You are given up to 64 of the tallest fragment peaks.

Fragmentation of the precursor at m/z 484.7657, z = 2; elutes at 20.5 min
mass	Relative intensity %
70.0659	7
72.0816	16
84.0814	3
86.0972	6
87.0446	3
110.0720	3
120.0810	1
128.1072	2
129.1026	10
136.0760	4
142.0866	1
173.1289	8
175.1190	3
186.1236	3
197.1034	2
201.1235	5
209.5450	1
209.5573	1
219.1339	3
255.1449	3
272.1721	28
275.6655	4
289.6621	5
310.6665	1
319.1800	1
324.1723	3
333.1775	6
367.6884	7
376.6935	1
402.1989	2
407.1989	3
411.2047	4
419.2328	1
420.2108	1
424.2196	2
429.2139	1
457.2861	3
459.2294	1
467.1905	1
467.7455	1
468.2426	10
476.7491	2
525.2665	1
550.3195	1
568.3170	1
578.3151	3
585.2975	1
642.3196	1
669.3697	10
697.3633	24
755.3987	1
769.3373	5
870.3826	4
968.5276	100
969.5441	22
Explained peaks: y1 +R 175.1190; y2 +P 272.1721; y5 +PSE 585.2975; y6 +G 642.3196; y7 +L 755.3987; b6 568.3170; b7 +E 697.3633; y2-NH3 255.1449; b2-NH3 197.1034; a7 669.3697; precursor 968.5276; P immonium 70.0659; L/I immonium 86.0972
Assignment: GRLGPSEPR
Confidence: 99%
Other contenders: nothing close
Mods: none
Elemental formula: C40H69N15O13
Calculated mass: 967.5199 Da
Mass error: -3.2 ppm
Matched intensity: 53%
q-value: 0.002
Source protein: Dapper homolog 3 (DACT3, Q96B18)
Protein positions: 147-155
Precursor neutral mass: 967.517 Da

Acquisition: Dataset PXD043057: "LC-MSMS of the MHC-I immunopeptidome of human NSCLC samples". Source organism: Homo sapiens. Sample details: material: lung tumor tissue; clinical group: non-small cell lung carcinoma; extract: MHC class I immunoprecipitation (W6/32), eluted peptides. Digestion enzyme: none used. Data were collected on orbitrap.